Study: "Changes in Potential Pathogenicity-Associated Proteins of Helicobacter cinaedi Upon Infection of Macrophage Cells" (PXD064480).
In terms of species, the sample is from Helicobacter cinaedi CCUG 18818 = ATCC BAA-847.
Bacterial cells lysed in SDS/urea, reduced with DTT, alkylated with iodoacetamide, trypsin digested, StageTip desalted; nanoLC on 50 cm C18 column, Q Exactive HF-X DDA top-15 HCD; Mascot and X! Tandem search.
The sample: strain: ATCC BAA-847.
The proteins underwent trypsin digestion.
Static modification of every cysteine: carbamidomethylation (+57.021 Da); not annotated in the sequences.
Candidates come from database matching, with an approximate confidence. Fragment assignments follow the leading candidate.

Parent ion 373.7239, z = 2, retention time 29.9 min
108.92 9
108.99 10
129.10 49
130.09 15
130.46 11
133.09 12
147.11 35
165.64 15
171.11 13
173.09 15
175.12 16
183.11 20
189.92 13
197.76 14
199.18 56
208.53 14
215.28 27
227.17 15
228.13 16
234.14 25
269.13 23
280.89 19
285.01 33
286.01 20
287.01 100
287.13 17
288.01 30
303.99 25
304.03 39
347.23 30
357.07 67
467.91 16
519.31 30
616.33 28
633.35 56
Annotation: 633.35 -> y6; 129.10 -> y1-18; 147.11 -> y1; 347.23 -> y3; 519.31 -> y5; 616.33 -> y6-17; 234.14 -> y2; 228.13 -> b2; 130.09 -> y1-17
Sequences that fit:
#1 INATLSK (prob. 0.99)
Modifications: none; Matched intensity: 30%; Backbone bonds with an ion: 5 of 6; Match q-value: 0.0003